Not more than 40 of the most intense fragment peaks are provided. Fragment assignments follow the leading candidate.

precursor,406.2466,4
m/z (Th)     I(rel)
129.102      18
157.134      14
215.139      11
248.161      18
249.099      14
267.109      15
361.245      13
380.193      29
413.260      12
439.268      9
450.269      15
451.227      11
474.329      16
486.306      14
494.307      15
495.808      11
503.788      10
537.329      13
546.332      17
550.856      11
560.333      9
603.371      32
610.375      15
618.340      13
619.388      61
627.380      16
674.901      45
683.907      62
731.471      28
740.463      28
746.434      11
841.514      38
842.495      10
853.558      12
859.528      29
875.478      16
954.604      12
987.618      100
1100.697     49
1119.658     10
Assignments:
- y1-H2O, 129.102
- int(LT), 215.139
- y2, 248.161
- int(EH-H2O), 249.099
- int(EH), 267.109
- y3, 361.245
- int(IEH), 380.193
- y10³⁺, 413.260
- int(AIEH), 451.227
- y4, 474.329
- y9²⁺, 550.856
- y5, 603.371
- y10-H2O²⁺, 610.375
- y10²⁺, 619.388
- y11-H2O²⁺, 674.901
- y11²⁺, 683.907
- y6, 731.471
- y7-H2O, 841.514
- y7-NH3, 842.495
- y7, 859.528
- y8, 987.618
- y9, 1100.697
Assignment: AAIEHIKQKEILTK [confident]
PTMs: none
Theoretical neutral mass: 1620.9563 Da
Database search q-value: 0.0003
From protein: Apolipoprotein C-I (Apoc1, P34928)
Location: 54-67
Taxon: Mus musculus

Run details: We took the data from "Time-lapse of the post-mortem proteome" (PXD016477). Material from Mus musculus was analysed. Dentaries cleaned, crushed, HCl-demineralised; pellet resuspended in ammonium bicarbonate/DTT/urea, trypsin digested; nano-LC C18 120 min gradient on Q Exactive, DDA top-10, label-free spectral counting. Protein cleavage by trypsin. The measurements were made on Q Exactive.